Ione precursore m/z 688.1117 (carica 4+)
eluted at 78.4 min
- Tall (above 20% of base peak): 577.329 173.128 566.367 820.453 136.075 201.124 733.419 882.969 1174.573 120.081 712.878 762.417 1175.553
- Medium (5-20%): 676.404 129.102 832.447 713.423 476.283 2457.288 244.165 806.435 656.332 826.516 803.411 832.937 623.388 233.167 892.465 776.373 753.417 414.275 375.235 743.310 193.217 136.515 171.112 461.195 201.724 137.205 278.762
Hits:
1. KLATPTYGDLNHLVSATM(+15.99)SGVTTSLR: probable, 90%
Modified residues: oxidation on M18 | Elemental formula: C118H197N33O40S | Theoretical neutral mass: 2748.4116 Da | Cleavages seen: 11 of 25 | Source protein: Tubulin beta-3 chain (Tubb3, Q4QRB4) | Taxon: Rattus norvegicus | Measured neutral mass: 2748.418 Da | Specificity: one end was not made by the enzyme | Order taken from the database: K1-T4, P5-G8, D9-H12, S15-M18, S24-R26
Fragment ions:
- y_5, 577.33
- internal VT-CO, 173.13
- y_8, 820.45
- immonium Y, 136.08
- internal VT, 201.12
- y_7, 733.42
- b_17-H2O^2, 882.97
- b_13^2, 712.88
- b_14^2, 762.42
- y_6, 676.40
- b_8, 832.45
- y_4, 476.28
- b_12^2, 656.33
- b_16-NH3^2, 832.94
- b_14-H2O^2, 753.42
- b_4, 414.28
- y_3, 375.24

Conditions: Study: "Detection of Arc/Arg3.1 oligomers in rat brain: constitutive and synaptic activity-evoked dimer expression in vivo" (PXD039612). Origin (species): Rattus norvegicus. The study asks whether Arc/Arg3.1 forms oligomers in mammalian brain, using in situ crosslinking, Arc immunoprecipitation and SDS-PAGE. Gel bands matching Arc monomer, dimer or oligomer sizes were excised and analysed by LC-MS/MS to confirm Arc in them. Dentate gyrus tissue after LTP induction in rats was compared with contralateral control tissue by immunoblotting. enzyme=trypsin. Fragmentation was carried out by HCD, with Orbitrap Exploris 480 as the instrument.